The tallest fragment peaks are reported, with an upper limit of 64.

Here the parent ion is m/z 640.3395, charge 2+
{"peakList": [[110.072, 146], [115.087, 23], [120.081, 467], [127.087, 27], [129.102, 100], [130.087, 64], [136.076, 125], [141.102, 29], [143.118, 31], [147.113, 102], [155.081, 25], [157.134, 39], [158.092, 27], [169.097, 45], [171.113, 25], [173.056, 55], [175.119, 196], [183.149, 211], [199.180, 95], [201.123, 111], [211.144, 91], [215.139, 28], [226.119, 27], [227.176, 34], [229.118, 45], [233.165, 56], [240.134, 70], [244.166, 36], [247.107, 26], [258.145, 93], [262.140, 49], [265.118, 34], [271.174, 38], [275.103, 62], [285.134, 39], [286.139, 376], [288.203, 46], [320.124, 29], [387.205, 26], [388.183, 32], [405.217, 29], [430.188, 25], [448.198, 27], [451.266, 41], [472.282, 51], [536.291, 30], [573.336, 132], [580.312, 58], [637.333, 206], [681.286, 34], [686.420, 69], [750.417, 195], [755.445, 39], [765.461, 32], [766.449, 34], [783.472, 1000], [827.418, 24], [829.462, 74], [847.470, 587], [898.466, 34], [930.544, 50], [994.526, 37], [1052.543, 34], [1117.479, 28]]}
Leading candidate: GDLFPLTTM(+15.99)LR (99%)
Calculated monoisotopic mass: 1278.6642 Da; Precursor mass error: +0.2 ppm; Intensity explained: 68%; Bond coverage: 8 of 10; Neutral mass: 1278.664 Da; Stretches of unproven order: G1-D2, T8-M9
Assignments:
ion	m/z
y7-CH4SO	783.472
y7	847.470
imm. F	120.081
b3	286.139
internal PL-CO	183.149
y5	637.333
y1	175.119
y6	750.417
y5-CH4SO	573.336
internal DL-CO	201.123
a3	258.145
internal PL	211.144
y7-H2O	829.462
y6-CH4SO	686.420
b2	173.056
y8-CH4SO	930.544
y2	288.203
internal DL	229.118
y2-NH3	271.174
y4	536.291
internal LT	215.139
y1-NH3	158.092

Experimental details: The study's record names Spodoptera frugiperda and Trichoplusia ni. Recorded for this sample: strain: Sf21; material: cells; extract: tryptic peptides, high pH reversed-phase prefractionated; method: MaxQuant Andromeda peak list, HCD FTMS. Protein digestion was performed with trypsin. Fragment m/z values are singly charged equivalents where a charge could be assigned, and as recorded otherwise.